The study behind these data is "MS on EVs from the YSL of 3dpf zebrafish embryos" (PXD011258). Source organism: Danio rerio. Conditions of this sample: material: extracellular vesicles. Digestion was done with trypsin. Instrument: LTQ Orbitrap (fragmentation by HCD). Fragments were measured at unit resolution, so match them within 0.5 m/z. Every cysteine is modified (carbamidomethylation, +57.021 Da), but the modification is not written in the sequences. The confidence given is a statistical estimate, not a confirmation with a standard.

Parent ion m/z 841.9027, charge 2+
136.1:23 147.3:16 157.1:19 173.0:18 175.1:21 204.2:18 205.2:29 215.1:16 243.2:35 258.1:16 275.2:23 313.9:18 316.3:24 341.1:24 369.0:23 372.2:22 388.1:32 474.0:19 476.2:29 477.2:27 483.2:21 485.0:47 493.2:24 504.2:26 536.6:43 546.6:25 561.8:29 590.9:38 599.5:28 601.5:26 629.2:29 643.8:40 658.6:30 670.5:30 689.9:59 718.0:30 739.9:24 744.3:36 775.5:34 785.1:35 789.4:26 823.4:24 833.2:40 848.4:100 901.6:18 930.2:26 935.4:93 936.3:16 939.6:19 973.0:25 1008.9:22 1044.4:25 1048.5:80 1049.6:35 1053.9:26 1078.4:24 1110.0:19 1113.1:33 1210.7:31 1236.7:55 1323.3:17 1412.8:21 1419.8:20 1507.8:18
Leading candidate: IEGM(+15.99)GMISGTVDDTLK (0.98)
Modifications: oxidation on M4
Theoretical neutral mass: 1681.7903 Da
Explained intensity: 28%
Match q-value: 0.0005
Protein match: Apolipoprotein B-100 (apoba, A0A8N7T7N7)
Location: 1371-1386
Neutral mass: 1681.791 Da
Order not shown by the fragments: I1-E2, G3-M4, G9-D12, D13-L15
Assigned peaks:
136.1 23 ?
147.3 16 y1
157.1 19 ?
173.0 18 ?
175.1 21 ?
204.2 18 ?
205.2 29 ?
215.1 16 a2
243.2 35 b2
258.1 16 ?
275.2 23 ?
313.9 18 ?
316.3 24 ?
341.1 24 ?
369.0 23 ?
372.2 22 ?
388.1 32 ?
474.0 19 ?
476.2 29 y4
477.2 27 ?
483.2 21 ?
485.0 47 ?
493.2 24 ?
504.2 26 b5
536.6 43 ?
546.6 25 ?
561.8 29 ?
590.9 38 ?
599.5 28 ?
601.5 26 ?
629.2 29 ?
643.8 40 ?
658.6 30 ?
670.5 30 ?
689.9 59 ?
718.0 30 ?
739.9 24 ?
744.3 36 ?
775.5 34 ?
785.1 35 ?
789.4 26 ?
823.4 24 ?
833.2 40 precursor-H2O++
848.4 100 y8
901.6 18 ?
930.2 26 ?
935.4 93 y9
936.3 16 y9 M+1
939.6 19 ?
973.0 25 ?
1008.9 22 ?
1044.4 25 ?
1048.5 80 y10
1049.6 35 y10 M+1
1053.9 26 ?
1078.4 24 ?
1110.0 19 ?
1113.1 33 ?
1210.7 31 ?
1236.7 55 y12
1323.3 17 ?
1412.8 21 ?
1419.8 20 ?
1507.8 18 ?